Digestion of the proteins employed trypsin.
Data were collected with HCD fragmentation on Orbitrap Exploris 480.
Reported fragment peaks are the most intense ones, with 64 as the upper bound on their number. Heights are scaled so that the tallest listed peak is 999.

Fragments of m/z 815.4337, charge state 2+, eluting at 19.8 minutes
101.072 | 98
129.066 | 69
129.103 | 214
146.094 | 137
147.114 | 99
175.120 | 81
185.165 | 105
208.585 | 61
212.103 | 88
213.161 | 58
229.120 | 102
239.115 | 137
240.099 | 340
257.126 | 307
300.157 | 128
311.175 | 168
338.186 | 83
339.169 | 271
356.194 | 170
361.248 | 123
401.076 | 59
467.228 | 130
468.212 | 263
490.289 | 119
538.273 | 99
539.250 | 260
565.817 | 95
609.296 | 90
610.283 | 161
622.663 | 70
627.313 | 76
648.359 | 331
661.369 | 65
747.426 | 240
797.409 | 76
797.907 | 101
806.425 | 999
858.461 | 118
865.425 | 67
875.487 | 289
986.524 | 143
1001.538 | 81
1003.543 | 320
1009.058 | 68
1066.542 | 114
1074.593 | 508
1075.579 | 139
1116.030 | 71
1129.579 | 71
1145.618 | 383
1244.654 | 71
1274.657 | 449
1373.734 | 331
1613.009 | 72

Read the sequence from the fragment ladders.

Precursor (2+) at m/z 815.4337: neutral mass 1628.853 Da.

y series | from C-terminus | start H2O + H+ (19.018):
y1 147.114: +128.096 = K
y3 361.248: +214.134 = a gap that could be L/I + T
y4 490.289: +129.041 = E
y6 648.359: +158.070 = a gap that could be A + S, or G + T
y7 747.426: +99.067 = V
y8 875.487: +128.061 = Q
y9 1003.543: +128.056 = Q
y10 1074.593: +71.050 = A
y11 1145.618: +71.025 = A
y12 1274.657: +129.039 = E
y13 1373.734: +99.077 = V
Delta (MH+ - last y): 256.13 = a gap consistent with Q + Q

b-ion ladder, read starting at the N-terminus, from a single proton (1.007):
b2 257.126: +256.119 = a gap consistent with Q + Q
b3 356.194: +99.068 = V
b? 627.313: +271.119 = a gap that could be D + R

The steps fix <256.119>VEAAQQV<158.070>E<214.134>K, where a mass stands for residues that they leave open.

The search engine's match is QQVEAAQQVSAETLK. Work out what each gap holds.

The gap of 256.119 is QQ, calculated 256.117.
The gap of 158.070 is SA, calculated 158.069.
The gap of 214.134 is TL, calculated 214.132.
Peptide mass: 1628.837 Da (calculated).

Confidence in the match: 0.99
Fragment assignments: y1 147.114; y3 361.248; y4 490.289; y6 648.359; y7 747.426; y8 875.487; y9 1003.543; y10 1074.593; y11 1145.618; y12 1274.657; y13 1373.734; b2 257.126; b3 356.194; b6 627.313; y1-H2O 129.103; y8-NH3 858.461; y9-NH3 986.524; b2-H2O 239.115; b2-NH3 240.099; b3-H2O 338.186; b3-NH3 339.169; b4-H2O 467.228; b4-NH3 468.212; b5-NH3 539.250; b6-H2O 609.296; b6-NH3 610.283; b8-H2O 865.425; a1 101.072; p-H2O++ 806.425; internal VE 229.120; internal VEA 300.157